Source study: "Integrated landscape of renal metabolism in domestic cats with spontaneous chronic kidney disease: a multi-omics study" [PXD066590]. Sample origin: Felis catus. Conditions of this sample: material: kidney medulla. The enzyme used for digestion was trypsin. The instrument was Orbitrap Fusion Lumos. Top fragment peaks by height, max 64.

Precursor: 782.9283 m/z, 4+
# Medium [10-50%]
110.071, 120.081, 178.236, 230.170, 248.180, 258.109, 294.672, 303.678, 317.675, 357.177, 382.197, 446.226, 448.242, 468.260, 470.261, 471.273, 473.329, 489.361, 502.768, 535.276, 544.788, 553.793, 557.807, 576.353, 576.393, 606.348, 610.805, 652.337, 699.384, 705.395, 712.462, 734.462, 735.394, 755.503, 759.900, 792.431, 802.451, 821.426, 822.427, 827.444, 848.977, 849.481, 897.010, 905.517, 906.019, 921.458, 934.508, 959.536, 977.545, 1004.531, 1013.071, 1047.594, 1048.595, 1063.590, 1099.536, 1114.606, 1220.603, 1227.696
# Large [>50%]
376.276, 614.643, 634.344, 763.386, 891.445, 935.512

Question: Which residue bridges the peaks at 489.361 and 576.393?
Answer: The gap amounts to 87.032; the matching residue is serine (S) at residue mass 87.032.

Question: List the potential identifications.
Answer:
  [TMT6plex]-AM[Oxidation]SVEQLTDVLINEILHGADGTSIK[TMT6plex] | very high, 99%

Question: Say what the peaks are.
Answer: imm(H) (110.071); cleaved tag (230.170); internal EQ (258.109); internal VEQ (357.177); y1 (376.276); b2 (448.242); internal VEQL (470.261); y2 (489.361); b3 (535.276); y9 2+ (557.807); y3 (576.393); a4 (606.348); b4 (634.344); b5-CH4SO (699.384); y5 (734.462); a5 (735.394); b5 (763.386); y13 2+ (792.431); b6-CH4SO (827.444); y14 2+ (848.977); y6 (849.481); b6 (891.445); y15-NH3 2+ (897.010); y15 2+ (905.517); y15 2+ isotope (906.019); y8-H2O (959.536); y8 (977.545); b7 (1004.531); y9 (1114.606); b9 (1220.603); y10 (1227.696)